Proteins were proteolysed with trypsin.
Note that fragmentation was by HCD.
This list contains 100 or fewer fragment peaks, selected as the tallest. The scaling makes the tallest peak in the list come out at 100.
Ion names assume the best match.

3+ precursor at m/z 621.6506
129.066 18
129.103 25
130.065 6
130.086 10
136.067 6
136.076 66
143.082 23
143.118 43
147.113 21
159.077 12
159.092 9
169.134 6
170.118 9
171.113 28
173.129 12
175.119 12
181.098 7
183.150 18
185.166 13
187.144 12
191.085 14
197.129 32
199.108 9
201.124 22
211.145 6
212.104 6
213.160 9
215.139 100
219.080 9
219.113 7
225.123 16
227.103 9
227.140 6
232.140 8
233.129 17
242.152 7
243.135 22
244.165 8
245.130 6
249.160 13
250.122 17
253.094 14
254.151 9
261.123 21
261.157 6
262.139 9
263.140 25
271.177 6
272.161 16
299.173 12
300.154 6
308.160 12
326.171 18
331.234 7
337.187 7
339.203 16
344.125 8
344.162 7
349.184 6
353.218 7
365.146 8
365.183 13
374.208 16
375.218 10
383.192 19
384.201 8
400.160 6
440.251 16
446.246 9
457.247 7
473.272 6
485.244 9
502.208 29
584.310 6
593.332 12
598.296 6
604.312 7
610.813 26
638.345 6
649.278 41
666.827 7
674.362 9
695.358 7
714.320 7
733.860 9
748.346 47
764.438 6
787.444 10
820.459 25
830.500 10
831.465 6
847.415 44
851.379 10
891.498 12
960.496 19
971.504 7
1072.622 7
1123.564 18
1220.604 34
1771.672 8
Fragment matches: {"y(1)-18": 129.103, "y(1)-17": 130.086, "Imm-Y": 136.076, "y(1)": 147.113, "a(2)": 215.139, "b(2)-18": 225.123, "b(2)": 243.135, "y(2)": 250.122, "internal-ITG-18": 254.151, "internal-ITG": 272.161, "internal-GIE": 300.154, "b(3)-18": 326.171, "y(3)": 365.146, "internal-PYL": 374.208, "b(4)-18": 383.192, "internal-VFH": 384.201, "internal-FHD": 400.160, "y(4)": 502.208, "y(10)^2+": 610.813, "y(5)": 649.278, "y(6)": 748.346, "y(7)": 847.415, "y(8)": 960.496, "y(9)": 1123.564, "y(10)": 1220.604}
Candidate sequences: {"EITGIEPYLVVFHDCK": "very strong"}
Modifications: none
Formula: C86H131N19O25S
Calculated mass: 1861.9284 Da
Precursor error: +0.8 ppm
Matched intensity: 43%
Backbone bonds with an ion: 11 of 15
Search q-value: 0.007
Order taken from the database: E1-I2, T3-E6